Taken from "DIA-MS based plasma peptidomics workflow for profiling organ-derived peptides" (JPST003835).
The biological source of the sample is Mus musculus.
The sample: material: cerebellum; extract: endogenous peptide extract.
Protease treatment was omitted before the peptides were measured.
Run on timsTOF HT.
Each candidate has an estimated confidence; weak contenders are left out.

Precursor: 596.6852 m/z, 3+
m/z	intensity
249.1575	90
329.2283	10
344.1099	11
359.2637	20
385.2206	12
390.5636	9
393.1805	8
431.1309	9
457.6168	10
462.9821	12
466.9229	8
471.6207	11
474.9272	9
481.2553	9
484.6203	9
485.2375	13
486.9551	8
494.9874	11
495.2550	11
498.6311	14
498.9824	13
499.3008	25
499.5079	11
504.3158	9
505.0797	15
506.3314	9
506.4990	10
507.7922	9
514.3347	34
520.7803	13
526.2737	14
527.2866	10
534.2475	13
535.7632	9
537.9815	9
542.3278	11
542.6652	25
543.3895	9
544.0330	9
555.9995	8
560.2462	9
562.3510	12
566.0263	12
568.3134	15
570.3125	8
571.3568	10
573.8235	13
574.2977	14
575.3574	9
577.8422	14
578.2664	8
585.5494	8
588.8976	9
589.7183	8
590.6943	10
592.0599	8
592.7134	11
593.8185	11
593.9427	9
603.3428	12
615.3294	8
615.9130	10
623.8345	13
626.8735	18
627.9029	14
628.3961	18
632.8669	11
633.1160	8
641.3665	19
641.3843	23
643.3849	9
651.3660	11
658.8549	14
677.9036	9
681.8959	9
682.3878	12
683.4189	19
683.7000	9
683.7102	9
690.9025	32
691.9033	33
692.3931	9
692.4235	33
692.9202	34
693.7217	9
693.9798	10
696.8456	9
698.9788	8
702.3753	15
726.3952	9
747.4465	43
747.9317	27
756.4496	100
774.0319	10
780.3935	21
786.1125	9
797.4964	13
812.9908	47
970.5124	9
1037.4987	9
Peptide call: YLQENLGSRIAALKVI
How sure: 0.99
Lower-ranked matches: none
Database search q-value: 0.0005
Protein's organism: Mus musculus
Stretches of unproven order: N5-L6, G7-A11, K14-I16
Ion assignments: 249.1575 = a2+, 359.2637 = y3+, 485.2375 = LQEN internal, 514.3347 = y10++, 534.2475 = b4+, 542.3278 = y15+++, 543.3895 = y5+, 627.9029 = y12++, 658.8549 = b12++, 683.4189 = y13-H2O++, 692.4235 = y13++, 692.9202 = y13++ M+1, 747.4465 = y14-H2O++, 747.9317 = y14-NH3++, 756.4496 = y14++, 812.9908 = y15++